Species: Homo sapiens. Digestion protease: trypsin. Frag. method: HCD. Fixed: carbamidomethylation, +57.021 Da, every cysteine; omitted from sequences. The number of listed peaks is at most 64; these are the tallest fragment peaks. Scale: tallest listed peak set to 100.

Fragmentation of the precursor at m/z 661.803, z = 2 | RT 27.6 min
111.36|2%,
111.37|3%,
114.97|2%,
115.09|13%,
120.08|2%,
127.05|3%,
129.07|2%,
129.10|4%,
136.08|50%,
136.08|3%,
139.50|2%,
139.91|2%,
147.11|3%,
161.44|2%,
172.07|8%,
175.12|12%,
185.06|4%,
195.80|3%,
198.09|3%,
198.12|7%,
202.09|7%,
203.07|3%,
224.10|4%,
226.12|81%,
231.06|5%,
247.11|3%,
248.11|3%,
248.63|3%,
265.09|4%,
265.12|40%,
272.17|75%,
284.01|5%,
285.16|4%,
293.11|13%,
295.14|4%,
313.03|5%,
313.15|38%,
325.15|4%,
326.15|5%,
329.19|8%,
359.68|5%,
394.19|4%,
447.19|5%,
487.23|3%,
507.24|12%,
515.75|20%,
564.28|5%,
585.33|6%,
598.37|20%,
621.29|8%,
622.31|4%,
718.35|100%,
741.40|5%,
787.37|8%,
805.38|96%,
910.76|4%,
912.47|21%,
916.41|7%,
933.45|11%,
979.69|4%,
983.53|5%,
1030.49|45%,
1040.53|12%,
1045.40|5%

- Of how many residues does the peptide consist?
  Residues: 11.

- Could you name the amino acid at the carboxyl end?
  Arginine [R].

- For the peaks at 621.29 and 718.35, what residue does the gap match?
  The observed gap, 97.06, agrees with the residue mass of proline (P), 97.05.

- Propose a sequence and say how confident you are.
  1. YEPQSPGYEPR: 0.99

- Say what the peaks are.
  imm. Y: 136.08
y1: 175.12
PQ-28 internal: 198.12
PQ internal: 226.12
a2: 265.12
y2: 272.17
b2: 293.11
PQS-18 internal: 295.14
PQS internal: 313.15
y6^2+: 359.68
y7-18^2+: 394.19
PGYE internal: 447.19
y9-17^2+: 507.24
y9^2+: 515.75
y4: 564.28
y5: 621.29
y6: 718.35
y7-18: 787.37
y7: 805.38
y8-17: 916.41
y8: 933.45
y9: 1030.49

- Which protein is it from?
  Zinc finger protein 768 (ZNF768, Q9H5H4), residues 121 to 131.

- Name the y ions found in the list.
  y1, y2, y4, y5, y6, y7, y8 and y9.